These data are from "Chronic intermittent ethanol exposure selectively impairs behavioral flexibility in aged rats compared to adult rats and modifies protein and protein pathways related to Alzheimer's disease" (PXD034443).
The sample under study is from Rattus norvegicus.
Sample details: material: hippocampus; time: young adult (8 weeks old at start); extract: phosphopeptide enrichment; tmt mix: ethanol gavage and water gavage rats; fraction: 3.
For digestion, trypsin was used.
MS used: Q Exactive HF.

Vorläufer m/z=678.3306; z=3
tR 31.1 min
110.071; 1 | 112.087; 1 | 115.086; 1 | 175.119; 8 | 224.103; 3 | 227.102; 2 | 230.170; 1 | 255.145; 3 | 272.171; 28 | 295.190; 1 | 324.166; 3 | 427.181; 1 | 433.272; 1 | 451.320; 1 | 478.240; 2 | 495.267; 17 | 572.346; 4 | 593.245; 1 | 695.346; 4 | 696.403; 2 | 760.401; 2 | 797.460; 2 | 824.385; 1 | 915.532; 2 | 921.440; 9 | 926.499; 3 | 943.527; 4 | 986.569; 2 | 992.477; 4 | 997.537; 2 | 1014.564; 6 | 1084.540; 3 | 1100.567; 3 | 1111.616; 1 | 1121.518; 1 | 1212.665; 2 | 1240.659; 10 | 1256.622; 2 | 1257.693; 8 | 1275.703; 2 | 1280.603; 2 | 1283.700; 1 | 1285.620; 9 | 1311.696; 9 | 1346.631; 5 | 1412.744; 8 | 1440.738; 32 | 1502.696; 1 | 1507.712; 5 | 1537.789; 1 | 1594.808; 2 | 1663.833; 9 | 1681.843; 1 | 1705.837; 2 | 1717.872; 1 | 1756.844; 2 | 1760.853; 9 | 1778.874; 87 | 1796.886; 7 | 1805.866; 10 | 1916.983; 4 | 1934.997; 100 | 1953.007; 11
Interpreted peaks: y1 +R 175.119, y2 +P 272.171, y5 +PGS[Phospho] 593.245, b1 +[TMTpro]-Q 433.272, b2++ +R 295.190, b5 +PQE 943.527, b6 +A 1014.564, b7 +P 1111.616, b8 +E 1240.659, b9 +A 1311.696, b10 +E 1440.738, b11 +P 1537.789, b12 +G 1594.808, y2-NH3 255.145, y5-H3PO4 495.267, y7-H3PO4 695.346, y8-H3PO4 824.385, y9-H3PO4 921.440, y10-H3PO4 992.477, y11-H3PO4 1121.518, y13-H3PO4 1346.631, b2-NH3 572.346, b4-NH3 797.460, b5-NH3 926.499, b6-NH3 997.537, b13-H3PO4 1663.833, a5 915.532, a6 986.569, a8 1212.665, a9 1283.700, a10 1412.744, EAPE internal 427.181, immonium R-NH3 112.087
Call: [TMTpro]-QRPQEAPEAEPGS[Phospho]PR - firm
Formula: C76[13C]7H135N24[15N]2O31P
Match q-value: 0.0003
Source protein: ubiquitinyl hydrolase 1 (Usp35, F1M8S4)
Location: 915-929
Neutral mass: 2031.970 Da